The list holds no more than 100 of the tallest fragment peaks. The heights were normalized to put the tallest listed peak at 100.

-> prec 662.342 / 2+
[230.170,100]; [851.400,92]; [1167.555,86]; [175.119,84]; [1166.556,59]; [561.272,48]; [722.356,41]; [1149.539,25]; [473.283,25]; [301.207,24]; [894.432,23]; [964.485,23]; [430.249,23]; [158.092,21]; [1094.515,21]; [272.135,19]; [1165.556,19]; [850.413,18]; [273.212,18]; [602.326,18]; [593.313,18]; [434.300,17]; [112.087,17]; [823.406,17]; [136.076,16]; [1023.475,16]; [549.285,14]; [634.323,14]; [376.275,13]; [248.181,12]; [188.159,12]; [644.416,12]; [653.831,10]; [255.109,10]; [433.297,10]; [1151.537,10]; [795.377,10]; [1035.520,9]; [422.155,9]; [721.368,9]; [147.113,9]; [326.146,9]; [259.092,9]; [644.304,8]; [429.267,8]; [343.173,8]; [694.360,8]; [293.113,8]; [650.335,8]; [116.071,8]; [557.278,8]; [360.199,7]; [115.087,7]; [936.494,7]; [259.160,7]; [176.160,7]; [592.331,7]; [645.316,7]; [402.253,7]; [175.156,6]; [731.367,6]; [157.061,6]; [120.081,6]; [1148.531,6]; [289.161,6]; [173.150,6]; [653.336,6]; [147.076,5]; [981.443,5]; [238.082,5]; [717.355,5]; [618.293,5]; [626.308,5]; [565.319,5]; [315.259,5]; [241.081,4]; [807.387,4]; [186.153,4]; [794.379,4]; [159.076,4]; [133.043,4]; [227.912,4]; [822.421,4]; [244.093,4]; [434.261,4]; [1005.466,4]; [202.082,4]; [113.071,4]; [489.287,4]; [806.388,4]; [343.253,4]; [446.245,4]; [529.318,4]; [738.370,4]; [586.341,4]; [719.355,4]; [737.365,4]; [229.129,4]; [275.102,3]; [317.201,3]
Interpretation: (+229.16)-AQ(+0.98)YEEIANR
P(correct): 99%
Runners-up: n/a
Calculated mass: 1322.6669 Da; From protein: Keratin, type II cytoskeletal 5 (KRT5, P13647); Species: Homo sapiens; Precursor neutral mass: 1322.669 Da; Residues whose order the peaks leave open: none
Annotation: 112.087 -> immonium R-NH3, 136.076 -> immonium Y, 158.092 -> y1-NH3, 175.119 -> y1, 230.170 -> intact tag, 272.135 -> y2-NH3, 273.212 -> a1, 289.161 -> y2, 301.207 -> b1, 343.173 -> y3-NH3, 360.199 -> y3, 402.253 -> a2, 422.155 -> int Q(+0.98)YE, 430.249 -> b2, 473.283 -> y4, 565.319 -> a3, 593.313 -> b3, 602.326 -> y5, 653.336 -> p-H2O²⁺, 653.831 -> p-NH3²⁺, 694.360 -> a4, 722.356 -> b4, 731.367 -> y6, 823.406 -> a5, 851.400 -> b5, 894.432 -> y7, 936.494 -> a6, 964.485 -> b6, 1005.466 -> y8-H2O, 1023.475 -> y8, 1035.520 -> b7

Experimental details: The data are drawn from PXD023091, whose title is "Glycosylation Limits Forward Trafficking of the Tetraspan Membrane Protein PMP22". The specimen is from Homo sapiens. Experimental condition: strain: HEK293; material: cell lysate; treatment: anti-myc co-immunoprecipitation (PMP22 bait); extract: anti-myc immunoprecipitate; method: TMT 6-plex, MudPIT LC-MS/MS. Digestion of the proteins employed trypsin. Precursors were fragmented using HCD.